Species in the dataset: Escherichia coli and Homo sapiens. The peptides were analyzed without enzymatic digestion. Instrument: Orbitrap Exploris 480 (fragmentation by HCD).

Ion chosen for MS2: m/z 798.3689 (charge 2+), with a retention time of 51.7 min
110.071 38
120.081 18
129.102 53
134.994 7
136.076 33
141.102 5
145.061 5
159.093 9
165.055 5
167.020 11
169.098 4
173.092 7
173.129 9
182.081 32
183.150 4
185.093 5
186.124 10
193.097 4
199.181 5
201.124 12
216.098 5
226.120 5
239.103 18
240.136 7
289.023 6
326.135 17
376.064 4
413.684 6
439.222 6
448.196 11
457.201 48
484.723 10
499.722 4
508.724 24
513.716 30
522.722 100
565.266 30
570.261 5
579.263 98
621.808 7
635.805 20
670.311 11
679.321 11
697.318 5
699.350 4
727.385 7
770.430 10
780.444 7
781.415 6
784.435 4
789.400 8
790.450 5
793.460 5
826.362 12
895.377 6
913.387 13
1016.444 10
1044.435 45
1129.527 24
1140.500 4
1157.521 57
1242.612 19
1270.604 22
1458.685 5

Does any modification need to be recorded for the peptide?
No, nothing to report.

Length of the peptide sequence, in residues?
Peptide length = 14 residues.

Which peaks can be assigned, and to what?
182.08: y1+, 239.10: y2+, 326.14: y3+, 439.22: y4+, 697.32: b6+, 826.36: b7+, 413.68: b7++, 913.39: b8+, 457.20: b8++, 1044.44: b9+, 522.72: b9++, 1157.52: b10+, 579.26: b10++, 1270.60: b11+, 635.81: b11++, 679.32: b12++, 895.38: b8-H2O+, 448.20: b8-H2O++, 513.72: b9-H2O++, 1140.50: b10-NH3+, 570.26: b10-H2O++, 670.31: b12-H2O++, 1016.44: a9+, 1129.53: a10+, 1242.61: a11+, 145.06: internal-SG, 173.13: internal-IS-CO, 201.12: internal-IS, 216.10: internal-SQ, 110.07: imm(H), 136.08: imm(Y)

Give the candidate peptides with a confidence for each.
HGRSQMESMLISGY 99%

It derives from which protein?
T-complex protein 1 subunit alpha (TCP1, P17987, Homo sapiens), residues 201 to 214.

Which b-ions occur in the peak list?
b6, b7, b8, b9, b10, b11 and b12.

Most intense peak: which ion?
The ion b9++ accounts for m/z 522.722: the first 9 residues (HGRSQMESM), charge 2+.